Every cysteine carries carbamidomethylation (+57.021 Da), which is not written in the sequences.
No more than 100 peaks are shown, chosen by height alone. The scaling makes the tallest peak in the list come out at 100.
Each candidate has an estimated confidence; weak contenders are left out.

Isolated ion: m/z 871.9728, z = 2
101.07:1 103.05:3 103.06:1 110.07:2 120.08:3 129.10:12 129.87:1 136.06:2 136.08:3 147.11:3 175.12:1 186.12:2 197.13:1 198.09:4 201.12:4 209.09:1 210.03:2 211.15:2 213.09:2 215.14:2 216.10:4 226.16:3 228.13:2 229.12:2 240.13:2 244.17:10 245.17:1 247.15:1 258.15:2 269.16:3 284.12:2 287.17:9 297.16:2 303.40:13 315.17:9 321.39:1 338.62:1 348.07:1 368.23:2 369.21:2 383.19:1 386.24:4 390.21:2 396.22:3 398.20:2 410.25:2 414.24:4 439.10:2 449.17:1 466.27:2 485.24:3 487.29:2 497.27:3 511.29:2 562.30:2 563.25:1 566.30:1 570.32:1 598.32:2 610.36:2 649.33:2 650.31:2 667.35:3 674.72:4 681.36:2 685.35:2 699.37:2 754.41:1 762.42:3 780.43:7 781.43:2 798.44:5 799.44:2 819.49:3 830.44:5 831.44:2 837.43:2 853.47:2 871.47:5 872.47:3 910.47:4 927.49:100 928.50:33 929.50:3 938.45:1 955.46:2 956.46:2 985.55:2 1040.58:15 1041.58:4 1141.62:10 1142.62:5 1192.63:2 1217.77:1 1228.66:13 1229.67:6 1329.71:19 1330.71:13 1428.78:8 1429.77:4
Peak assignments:
927.49 → y8
928.50 → y8+i
1329.71 → y12
1040.58 → y9
1330.71 → y12+i
1228.66 → y11
1141.62 → y10
315.17 → b4
287.17 → a4
1428.78 → y13
1229.67 → y11+i
830.44 → y7
1142.62 → y10+i
798.44 → b9-H2O
1041.58 → y9+i
201.12 → internal VT
1429.77 → y13+i
910.47 → y8-NH3
198.09 → b3-H2O
386.24 → a5
216.10 → b3
414.24 → b5
929.50 → y8+2i
396.22 → b5-H2O
497.27 → b6-H2O
390.21 → y3
685.35 → b8-H2O
258.15 → internal TGV
297.16 → b4-H2O
831.44 → y7+i
211.15 → internal LP
799.44 → b9-H2O+i
215.14 → internal TL
240.13 → internal TGV-H2O
197.13 → internal TL-H2O
175.12 → y1
101.07 → Q immonium
First choice: GTGVVTSTLPPLTESQR
Assignment confidence: firm, 99%
Close rivals: n/a
Modifications: none
Elemental formula: C74H127N21O27
Precursor mass error: +5.7 ppm
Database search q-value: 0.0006

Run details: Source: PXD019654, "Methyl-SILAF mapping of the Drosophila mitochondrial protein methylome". Sample source (organism): Drosophila melanogaster. The sample was digested using trypsin. Fragmentation method: HCD.